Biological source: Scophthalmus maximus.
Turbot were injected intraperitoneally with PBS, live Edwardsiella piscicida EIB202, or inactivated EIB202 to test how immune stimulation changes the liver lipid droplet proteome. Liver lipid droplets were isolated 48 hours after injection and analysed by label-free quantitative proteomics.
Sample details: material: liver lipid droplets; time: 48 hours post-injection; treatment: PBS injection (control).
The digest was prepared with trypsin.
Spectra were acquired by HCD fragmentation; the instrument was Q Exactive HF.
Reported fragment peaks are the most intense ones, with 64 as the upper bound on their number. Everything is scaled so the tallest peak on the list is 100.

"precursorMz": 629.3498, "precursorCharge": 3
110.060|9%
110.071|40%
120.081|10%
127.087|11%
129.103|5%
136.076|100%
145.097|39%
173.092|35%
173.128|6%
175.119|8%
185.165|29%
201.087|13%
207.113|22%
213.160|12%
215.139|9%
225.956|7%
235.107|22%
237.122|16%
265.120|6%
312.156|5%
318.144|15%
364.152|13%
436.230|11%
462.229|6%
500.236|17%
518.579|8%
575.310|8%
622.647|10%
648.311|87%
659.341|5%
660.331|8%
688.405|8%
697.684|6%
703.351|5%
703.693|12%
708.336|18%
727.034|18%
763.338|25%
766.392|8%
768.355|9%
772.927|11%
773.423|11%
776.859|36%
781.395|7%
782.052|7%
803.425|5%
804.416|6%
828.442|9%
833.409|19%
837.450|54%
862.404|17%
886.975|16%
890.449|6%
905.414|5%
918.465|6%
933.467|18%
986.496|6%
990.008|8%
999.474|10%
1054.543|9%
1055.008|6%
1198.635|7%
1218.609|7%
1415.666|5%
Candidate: LVELRPFIN[Deamidated]DLLTEGR (confidence 0.98)
Modified residues: deamidation on N9
Formula: C85H140N22O26
Measured neutral mass: 1885.028 Da
Residues whose order the peaks leave open: L4-I8, T13-G15
Interpreted peaks:
m/z 120.081: imm F
m/z 175.119: y1
m/z 185.165: a2
m/z 213.160: b2
m/z 462.229: y4
m/z 575.310: y5
m/z 688.405: y6
m/z 772.927: y13(2+)
m/z 773.423: y13(2+) isotope
m/z 803.425: y7
m/z 828.442: y14-18(2+)
m/z 837.450: y14(2+)
m/z 886.975: y15(2+)
m/z 918.465: y8
m/z 1198.635: b10